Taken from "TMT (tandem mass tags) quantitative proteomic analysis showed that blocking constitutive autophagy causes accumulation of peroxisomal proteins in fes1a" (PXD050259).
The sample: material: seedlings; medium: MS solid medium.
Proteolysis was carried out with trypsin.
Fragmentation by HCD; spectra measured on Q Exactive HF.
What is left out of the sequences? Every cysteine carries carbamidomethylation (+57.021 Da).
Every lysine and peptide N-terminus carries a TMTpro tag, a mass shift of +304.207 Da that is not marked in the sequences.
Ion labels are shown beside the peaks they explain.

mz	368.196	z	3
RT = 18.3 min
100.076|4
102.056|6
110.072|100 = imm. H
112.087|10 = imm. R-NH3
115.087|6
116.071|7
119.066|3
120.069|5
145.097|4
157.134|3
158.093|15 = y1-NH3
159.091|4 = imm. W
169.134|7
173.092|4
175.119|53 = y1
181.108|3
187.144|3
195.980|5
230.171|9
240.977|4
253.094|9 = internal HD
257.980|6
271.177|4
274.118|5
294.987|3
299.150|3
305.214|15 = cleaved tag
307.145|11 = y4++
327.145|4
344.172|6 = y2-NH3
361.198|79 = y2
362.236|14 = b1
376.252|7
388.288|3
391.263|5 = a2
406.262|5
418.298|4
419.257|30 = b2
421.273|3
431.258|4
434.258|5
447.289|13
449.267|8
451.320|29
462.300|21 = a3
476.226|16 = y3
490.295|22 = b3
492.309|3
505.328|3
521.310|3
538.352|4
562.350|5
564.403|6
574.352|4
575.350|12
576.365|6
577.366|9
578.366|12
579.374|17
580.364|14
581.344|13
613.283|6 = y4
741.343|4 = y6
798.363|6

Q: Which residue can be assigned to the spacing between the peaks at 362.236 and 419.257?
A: They sit 57.021 apart, and that matches glycine (G) (residue mass 57.021).

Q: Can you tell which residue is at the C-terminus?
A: R (arginine).

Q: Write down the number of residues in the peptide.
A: Peptide length = 7 residues.

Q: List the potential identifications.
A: GGAHDWR (confidence 99%)